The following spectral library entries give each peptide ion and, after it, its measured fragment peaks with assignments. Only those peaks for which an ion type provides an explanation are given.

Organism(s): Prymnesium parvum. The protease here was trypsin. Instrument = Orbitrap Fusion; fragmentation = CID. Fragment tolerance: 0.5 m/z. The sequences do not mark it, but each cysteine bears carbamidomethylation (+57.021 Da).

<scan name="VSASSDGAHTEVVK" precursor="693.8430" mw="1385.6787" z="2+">
<mz>240.16 246.17 404.18 474.31 529.37 547.40 575.41 600.81 644.27 675.43 684.83 712.44 713.48 784.40 812.31 840.49 841.48 955.62 1042.51 1141.55 1142.55 1240.58 1241.54</mz>
<i>12 15 11 19 16 18 25 57 56 21 100 65 11 21 16 95 33 23 61 28 14 46 26</i>
<ann>"b3-H2O" "y2" "a5" "y4" "b6-H2O" "b6" "y5" "y12²⁺" "y13²⁺" "b8" "precursor-H2O²⁺" "y6" "y6 M+1" "a9" "b9" "y8" "y8 M+1" "y9" "y10 or b11" "b12" "b12 M+1" "b13" "b13 M+1"</ann>
</scan>
Est. probability: 99%